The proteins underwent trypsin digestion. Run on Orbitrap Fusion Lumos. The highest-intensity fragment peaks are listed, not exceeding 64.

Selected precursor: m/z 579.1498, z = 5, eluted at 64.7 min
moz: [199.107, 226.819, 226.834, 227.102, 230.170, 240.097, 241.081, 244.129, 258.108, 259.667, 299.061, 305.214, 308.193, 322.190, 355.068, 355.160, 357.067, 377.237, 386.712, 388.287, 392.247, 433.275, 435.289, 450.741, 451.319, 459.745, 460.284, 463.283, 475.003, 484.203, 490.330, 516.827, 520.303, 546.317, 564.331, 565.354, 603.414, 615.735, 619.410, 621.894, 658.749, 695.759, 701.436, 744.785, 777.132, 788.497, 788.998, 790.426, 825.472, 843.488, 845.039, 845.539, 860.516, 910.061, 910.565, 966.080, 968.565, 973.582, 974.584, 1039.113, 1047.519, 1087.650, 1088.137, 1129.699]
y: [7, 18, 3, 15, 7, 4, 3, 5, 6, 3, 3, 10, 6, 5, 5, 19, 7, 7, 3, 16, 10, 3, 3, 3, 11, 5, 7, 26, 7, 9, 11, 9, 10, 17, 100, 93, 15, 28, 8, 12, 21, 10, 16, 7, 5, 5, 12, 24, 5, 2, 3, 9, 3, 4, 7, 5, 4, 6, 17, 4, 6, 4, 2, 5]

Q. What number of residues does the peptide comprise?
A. It has 19 residues.

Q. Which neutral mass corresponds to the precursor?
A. The value is 2890.713 Da, the product of (m/z − 1.00728) and 5.

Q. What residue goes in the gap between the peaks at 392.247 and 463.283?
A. The residue mass of alanine (A) is 71.037, which matches the gap of 71.036.

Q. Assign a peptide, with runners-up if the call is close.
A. (+304.21)-SATPEQELGK(+304.21)LPLGSRPAK(+304.21) [secure]

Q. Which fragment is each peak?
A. y1 +K(+304.21) = 451.319, y3 +PA = 619.410, y6^2 +GSR = 460.284, y7^2 +L = 516.827, y8 +P = 1129.699, y8^2 = 565.354, y8^3 = 377.237, y9^2 +L = 621.894, y12^3 +LGK(+304.21) = 615.735, y13^3 +E = 658.749, y14^3 +Q = 701.436, b1 +(+304.21)-S = 392.247, b2 +A = 463.283, b3 +T = 564.331, b5 +PE = 790.426, b7 +QE = 1047.519, b10^2 +LGK(+304.21) = 825.472, b3-H2O = 546.317, a2 = 435.289, internal TP = 199.107, internal PE = 227.102, internal EQ-H2O = 240.097, internal EQ = 258.108, internal PEQ = 355.160, internal PEQE = 484.203, internal GK(+304.21) = 490.330, internal LGK(+304.21) = 603.414, whole tag = 305.214

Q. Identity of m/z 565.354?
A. m/z: 565.354 | Ion: y8^2 | Description: the last 8 residues (PLGSRPAK), charge 2+

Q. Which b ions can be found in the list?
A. b1, b2, b3, b5, b7 and b10.

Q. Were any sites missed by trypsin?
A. 1, located after K10.